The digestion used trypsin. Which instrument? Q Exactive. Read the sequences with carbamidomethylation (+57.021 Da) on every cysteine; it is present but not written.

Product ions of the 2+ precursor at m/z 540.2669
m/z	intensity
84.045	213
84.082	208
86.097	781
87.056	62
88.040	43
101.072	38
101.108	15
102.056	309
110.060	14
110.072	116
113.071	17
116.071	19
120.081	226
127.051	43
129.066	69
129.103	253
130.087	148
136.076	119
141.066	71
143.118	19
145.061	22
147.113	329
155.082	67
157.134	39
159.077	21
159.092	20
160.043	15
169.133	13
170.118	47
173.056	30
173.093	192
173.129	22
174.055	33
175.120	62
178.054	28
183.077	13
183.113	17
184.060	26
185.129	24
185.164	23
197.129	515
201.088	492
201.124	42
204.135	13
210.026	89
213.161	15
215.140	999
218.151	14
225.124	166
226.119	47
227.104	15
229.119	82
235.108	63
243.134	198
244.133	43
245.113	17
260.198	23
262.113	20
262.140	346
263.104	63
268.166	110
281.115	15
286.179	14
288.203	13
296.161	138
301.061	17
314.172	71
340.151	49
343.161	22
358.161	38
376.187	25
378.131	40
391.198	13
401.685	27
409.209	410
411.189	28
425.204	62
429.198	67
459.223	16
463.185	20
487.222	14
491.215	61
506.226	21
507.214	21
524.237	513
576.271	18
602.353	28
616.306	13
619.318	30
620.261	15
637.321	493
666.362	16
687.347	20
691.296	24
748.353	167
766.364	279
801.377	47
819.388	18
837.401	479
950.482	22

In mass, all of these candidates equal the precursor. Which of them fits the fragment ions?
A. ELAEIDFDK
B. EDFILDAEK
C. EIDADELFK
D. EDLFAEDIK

It's A: ELAEIDFDK. Matched b and y ion counts: 10 for A, 2 for B, 6 for C and 5 for D.

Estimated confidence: secure, 99%
Peak labels:
84.05	imm. E-H2O
84.08	imm. K-NH3
86.10	imm. L/I
88.04	imm. D
101.11	imm. K
102.06	a1
120.08	imm. F
129.10	y1-H2O
130.09	y1-NH3
147.11	y1
157.13	internal LA-CO
173.09	internal AE-CO
183.08	internal AE-H2O
185.13	internal LA
201.09	internal AE
201.12	internal ID-CO
215.14	a2
225.12	b2-H2O
229.12	internal ID
235.11	internal DF-CO
243.13	b2
244.13	y2-H2O
245.11	y2-NH3
262.14	y2
263.10	internal DF
286.18	a3
296.16	b3-H2O
314.17	b3
340.15	internal EID-H2O
358.16	internal EID
376.19	internal IDF
378.13	internal DFD
391.20	y3-H2O
409.21	y3
425.20	b4-H2O
429.20	internal AEID
491.22	internal IDFD
506.23	y4-H2O
507.21	y4-NH3
524.24	y4
637.32	y5
748.35	y6-H2O
766.36	y6
819.39	y7-H2O
837.40	y7
950.48	y8